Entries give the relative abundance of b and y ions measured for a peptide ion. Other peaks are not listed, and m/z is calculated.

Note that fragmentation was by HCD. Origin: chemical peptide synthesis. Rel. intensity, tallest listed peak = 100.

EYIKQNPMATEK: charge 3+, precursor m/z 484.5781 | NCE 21
<147.113, 6> "y1", <224.624, 1> "y4++", <276.155, 4> "y2",
<293.113, 4> "b2", <338.670, 100> "y6++", <377.203, 13> "y3",
<395.692, 3> "y7++", <437.227, 4> "b7++", <448.240, 82> "y4",
<459.721, 3> "y8++", <523.769, 55> "y9++", <579.281, 33> "y5",
<580.311, 45> "y10++", <661.842, 5> "y11++", <662.351, 5> "b5",
<676.333, 53> "y6", <776.394, 6> "b6", <790.376, 2> "y7",
<918.435, 4> "y8"

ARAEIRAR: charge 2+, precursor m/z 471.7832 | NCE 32
<175.119, 100> "y1", <228.146, 11> "b2", <246.156, 11> "y2",
<358.214, 15> "y6++", <428.225, 14> "b4", <515.341, 10> "y4",
<715.421, 23> "y6", <768.448, 9> "b7"

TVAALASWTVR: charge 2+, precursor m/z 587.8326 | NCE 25
<175.119, 5> "y1", <201.123, 62> "b2", <272.160, 35> "b3",
<274.187, 4> "y2", <343.198, 32> "b4", <375.235, 8> "y3",
<416.737, 6> "y7++", <452.256, 1> "y8++", <456.282, 11> "b5",
<487.775, 7> "y9++", <527.319, 5> "b6", <537.309, 1> "y10++",
<561.314, 15> "y4", <614.351, 2> "b7", <648.346, 44> "y5",
<719.383, 77> "y6", <800.430, 1> "b8", <832.468, 42> "y7",
<901.478, 1> "b9", <903.505, 31> "y8", <974.542, 100> "y9",
<1073.610, 1> "y10"

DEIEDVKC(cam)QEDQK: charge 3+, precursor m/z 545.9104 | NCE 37
<147.113, 43> "y1", <245.077, 100> "b2", <275.171, 25> "y2",
<358.161, 27> "b3", <390.198, 9> "y3", <468.216, 13> "y7++",
<517.750, 15> "y8++", <519.241, 7> "y4", <575.264, 13> "y9++",
<639.785, 14> "y10++", <647.299, 8> "y5", <696.327, 6> "y11++",
<807.330, 39> "y6", <935.425, 29> "y7"

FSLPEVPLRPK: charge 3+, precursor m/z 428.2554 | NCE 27
<147.113, 1> "y1", <235.108, 12> "b2", <244.166, 2> "y2",
<305.705, 33> "y5++", <348.192, 2> "b3", <355.240, 3> "y6++",
<400.267, 4> "y3", <419.761, 1> "y7++", <445.245, 2> "b4",
<468.287, 62> "y8++", <513.351, 9> "y4", <524.829, 7> "y9++",
<568.345, 2> "y10++", <574.287, 7> "b5", <610.404, 100> "y5",
<673.356, 1> "b6", <709.472, 18> "y6", <838.515, 8> "y7",
<935.567, 7> "y8"

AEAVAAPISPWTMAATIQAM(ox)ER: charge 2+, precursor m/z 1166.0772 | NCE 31
<175.119, 32> "y1", <201.087, 36> "b2", <272.124, 100> "b3",
<371.193, 32> "b4", <442.230, 45> "b5", <513.267, 33> "b6",
<650.293, 24> "y5", <763.377, 10> "y6", <804.879, 11> "y14++",
<864.424, 33> "y7", <909.948, 23> "y16++", <935.461, 25> "y8",
<945.466, 16> "y17++", <1006.499, 23> "y9", <1137.539, 20> "y10",
<1238.587, 19> "y11", <1521.719, 50> "y13", <1608.751, 30> "y14",
<1818.888, 56> "y16"

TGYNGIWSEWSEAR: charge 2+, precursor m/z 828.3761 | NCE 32
<159.076, 5> "b2", <175.119, 13> "y1", <246.156, 10> "y2",
<322.140, 6> "b3", <375.199, 6> "y3", <436.183, 4> "b4",
<462.231, 12> "y4", <493.204, 7> "b5", <606.288, 4> "b6",
<648.310, 18> "y5", <777.353, 13> "y6", <864.385, 47> "y7",
<1050.464, 100> "y8", <1163.548, 13> "y9", <1220.569, 26> "y10",
<1334.612, 16> "y11"

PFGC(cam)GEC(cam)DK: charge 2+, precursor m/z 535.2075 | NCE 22
<147.113, 6> "y1", <245.128, 36> "b2", <262.140, 3> "y2",
<302.150, 6> "b3", <422.170, 6> "y3", <462.181, 4> "b4",
<486.681, 11> "y8++", <551.213, 1> "y4", <608.234, 11> "y5",
<648.245, 5> "b6", <768.265, 8> "y6", <808.275, 2> "b7",
<825.287, 100> "y7", <923.302, 9> "b8", <972.355, 42> "y8"

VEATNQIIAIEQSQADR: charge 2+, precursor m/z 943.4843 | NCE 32
<175.119, 17> "y1", <229.118, 18> "b2", <290.146, 2> "y2",
<300.155, 9> "b3", <361.183, 4> "y3", <401.203, 4> "b4",
<489.242, 4> "y4", <515.246, 5> "b5", <576.274, 11> "y5",
<643.305, 11> "b6", <704.332, 15> "y6", <756.389, 6> "b7",
<833.375, 40> "y7", <869.473, 1> "b8", <940.510, 2> "b9",
<946.459, 32> "y8", <1017.496, 80> "y9", <1130.580, 100> "y10",
<1243.664, 36> "y11", <1371.723, 14> "y12", <1485.766, 11> "y13",
<1586.813, 3> "y14", <1657.850, 2> "y15"

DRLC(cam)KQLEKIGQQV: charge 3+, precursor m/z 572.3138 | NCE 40
<118.086, 43> "y1", <246.145, 8> "y2", <272.135, 36> "b2",
<385.219, 41> "b3", <401.205, 48> "b6++", <457.747, 12> "b7++",
<522.269, 34> "b8++", <545.250, 83> "b4", <586.316, 14> "b9++",
<642.858, 13> "b10++", <671.369, 9> "b11++", <672.404, 14> "y6",
<673.345, 100> "b5", <735.398, 10> "b12++", <801.404, 30> "b6",
<914.488, 17> "b7", <1043.530, 27> "b8"